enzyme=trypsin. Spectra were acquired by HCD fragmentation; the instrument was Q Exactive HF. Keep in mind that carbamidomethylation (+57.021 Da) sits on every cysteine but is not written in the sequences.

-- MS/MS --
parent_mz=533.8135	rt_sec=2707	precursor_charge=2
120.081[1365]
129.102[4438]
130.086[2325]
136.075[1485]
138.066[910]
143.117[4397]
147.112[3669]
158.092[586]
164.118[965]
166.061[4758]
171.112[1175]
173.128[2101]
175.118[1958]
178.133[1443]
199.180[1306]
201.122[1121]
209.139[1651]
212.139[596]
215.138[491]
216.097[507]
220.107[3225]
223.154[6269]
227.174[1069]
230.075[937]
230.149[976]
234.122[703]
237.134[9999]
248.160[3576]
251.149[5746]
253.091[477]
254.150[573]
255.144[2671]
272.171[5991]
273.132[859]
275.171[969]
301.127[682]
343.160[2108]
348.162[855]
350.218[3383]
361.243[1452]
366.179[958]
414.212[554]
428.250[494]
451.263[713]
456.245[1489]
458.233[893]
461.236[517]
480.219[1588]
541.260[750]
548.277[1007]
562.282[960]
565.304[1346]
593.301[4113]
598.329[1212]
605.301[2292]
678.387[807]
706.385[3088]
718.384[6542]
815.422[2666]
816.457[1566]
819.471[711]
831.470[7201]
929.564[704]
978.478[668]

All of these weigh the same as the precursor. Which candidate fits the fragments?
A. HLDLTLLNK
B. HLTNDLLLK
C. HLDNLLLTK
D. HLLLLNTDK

C fits best.

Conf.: very strong, 99%
Marked peaks:
y1 147.112
y2 248.160
y3 361.243
y8 929.564
b2 251.149
b3 366.179
b4 480.219
b5 593.301
b6 706.385
b7 819.471
y1-H2O 129.102
y1-NH3 130.086
y2-H2O 230.149
b3-H2O 348.162
a2 223.154
a5 565.304
a6 678.387
int LDN 343.160
int LDNL 456.245